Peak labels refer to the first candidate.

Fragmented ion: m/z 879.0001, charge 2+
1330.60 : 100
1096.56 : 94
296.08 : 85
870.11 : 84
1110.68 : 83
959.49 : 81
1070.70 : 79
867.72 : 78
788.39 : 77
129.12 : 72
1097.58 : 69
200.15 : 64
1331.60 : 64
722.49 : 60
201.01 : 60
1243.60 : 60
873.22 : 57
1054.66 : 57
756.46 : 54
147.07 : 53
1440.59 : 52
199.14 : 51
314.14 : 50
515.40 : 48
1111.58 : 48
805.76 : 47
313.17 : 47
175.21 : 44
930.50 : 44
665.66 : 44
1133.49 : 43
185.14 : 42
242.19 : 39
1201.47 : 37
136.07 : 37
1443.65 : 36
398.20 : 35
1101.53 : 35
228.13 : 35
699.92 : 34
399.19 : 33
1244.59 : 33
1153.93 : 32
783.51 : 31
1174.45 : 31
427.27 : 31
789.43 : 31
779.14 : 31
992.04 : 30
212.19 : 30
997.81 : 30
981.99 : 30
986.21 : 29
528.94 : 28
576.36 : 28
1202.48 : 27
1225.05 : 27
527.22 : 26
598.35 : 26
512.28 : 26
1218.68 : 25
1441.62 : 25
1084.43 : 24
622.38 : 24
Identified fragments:
| m/z | ion |
|---|---|
| 129.12 | y1-H2O |
| 147.07 | y1 |
| 228.13 | y2-H2O |
| 314.14 | b3 |
| 427.27 | b4 |
| 515.40 | y4 |
| 622.38 | y10²⁺ |
| 699.92 | b12²⁺ |
| 722.49 | y12²⁺ |
| 756.46 | b13²⁺ |
| 779.14 | y13²⁺ |
| 870.11 | precursor-H2O²⁺ |
| 959.49 | y8 |
| 1096.56 | y9 |
| 1097.58 | y9+i |
| 1243.60 | y10 |
| 1244.59 | y10+i |
| 1330.60 | y11 |
| 1331.60 | y11+i |
| 1443.65 | y12 |
Peptide call: LSIISFHSLEDRIVK
Reliability: 99%
Elemental formula: C80H133N21O23
Explained intensity: 38%
Bond coverage: 10 of 14
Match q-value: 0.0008
Measured neutral mass: 1755.986 Da
Order not fixed by the main ion series: L1-S2, S8-D11

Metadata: The peptides result from digestion with trypsin. These are HCD spectra acquired on Orbitrap Fusion. MS2 resolution: low (0.5 m/z tolerance).